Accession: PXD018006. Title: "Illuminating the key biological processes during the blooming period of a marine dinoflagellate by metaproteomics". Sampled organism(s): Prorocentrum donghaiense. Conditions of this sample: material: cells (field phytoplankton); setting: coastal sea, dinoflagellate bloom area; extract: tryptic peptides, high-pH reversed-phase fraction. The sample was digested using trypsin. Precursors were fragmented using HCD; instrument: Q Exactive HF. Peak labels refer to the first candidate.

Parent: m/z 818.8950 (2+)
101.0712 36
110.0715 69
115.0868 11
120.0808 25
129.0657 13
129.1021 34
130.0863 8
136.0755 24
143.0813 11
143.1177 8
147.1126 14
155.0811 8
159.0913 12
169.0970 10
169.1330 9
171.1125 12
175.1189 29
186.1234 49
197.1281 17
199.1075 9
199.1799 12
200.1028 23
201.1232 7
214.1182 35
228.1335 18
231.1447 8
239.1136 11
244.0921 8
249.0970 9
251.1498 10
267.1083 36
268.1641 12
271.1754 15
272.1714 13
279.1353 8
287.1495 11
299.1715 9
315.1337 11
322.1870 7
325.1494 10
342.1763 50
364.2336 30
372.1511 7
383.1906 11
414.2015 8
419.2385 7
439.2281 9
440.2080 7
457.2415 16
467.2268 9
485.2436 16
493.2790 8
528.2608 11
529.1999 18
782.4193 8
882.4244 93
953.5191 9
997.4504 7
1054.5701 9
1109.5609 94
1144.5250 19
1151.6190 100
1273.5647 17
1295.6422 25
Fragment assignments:
imm H	110.0715
imm F	120.0808
imm Y	136.0755
imm W	159.0913
y(1)	175.1189
a(2)	199.1799
b(3)	364.2336
b(4)	493.2790
int(HEFD)	529.1999
y(6)	882.4244
y(7)	997.4504
y(8)	1144.5250
y(9)	1273.5647
Putative peptide: IIHEFDPWFNYR [0.90]
Monoisotopic mass: 1635.7834 Da
Precursor error: -4.9 ppm
Share of listed intensity explained: 29%
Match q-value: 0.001
Measured neutral mass: 1635.775 Da